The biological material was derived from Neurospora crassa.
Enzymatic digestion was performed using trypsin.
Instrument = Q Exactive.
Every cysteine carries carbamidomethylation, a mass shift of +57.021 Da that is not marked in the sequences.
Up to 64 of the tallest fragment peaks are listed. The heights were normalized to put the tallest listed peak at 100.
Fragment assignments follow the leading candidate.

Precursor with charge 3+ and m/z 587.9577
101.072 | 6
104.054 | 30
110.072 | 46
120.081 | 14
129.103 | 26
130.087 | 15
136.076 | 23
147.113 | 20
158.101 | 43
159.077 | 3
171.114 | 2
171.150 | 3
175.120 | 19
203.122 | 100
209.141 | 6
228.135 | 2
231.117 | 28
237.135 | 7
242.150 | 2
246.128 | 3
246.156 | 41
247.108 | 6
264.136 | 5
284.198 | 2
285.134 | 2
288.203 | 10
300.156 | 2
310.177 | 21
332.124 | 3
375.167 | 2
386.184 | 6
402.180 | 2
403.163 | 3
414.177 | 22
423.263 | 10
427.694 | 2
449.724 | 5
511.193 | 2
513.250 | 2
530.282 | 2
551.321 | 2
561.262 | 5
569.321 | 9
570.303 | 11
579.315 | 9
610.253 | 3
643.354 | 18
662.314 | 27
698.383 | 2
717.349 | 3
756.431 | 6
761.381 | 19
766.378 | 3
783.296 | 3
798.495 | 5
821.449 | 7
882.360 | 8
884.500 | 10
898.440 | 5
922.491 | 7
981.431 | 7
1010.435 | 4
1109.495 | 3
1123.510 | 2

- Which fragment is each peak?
  147.113 y1, 310.177 y2, 423.263 y3, 551.321 y4, 821.449 y7, 922.491 y8, 530.282 y9^2+, 766.378 y15^2+, 231.117 b2, 129.103 y1-H2O, 130.087 y1-NH3, 513.250 b6-H2O, 203.122 a2, 159.077 int TG, 228.135 int VQ, 242.150 int QL, 101.072 immonium Q, 104.054 immonium M, 110.072 immonium H, 136.076 immonium Y

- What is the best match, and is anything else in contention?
  MVVGSGDGHTGNVQLYK, probability 99%

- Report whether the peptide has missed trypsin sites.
  Zero missed sites.

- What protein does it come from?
  beta-fructofuranosidase (inv, Q1K7I2), residues 386 to 402.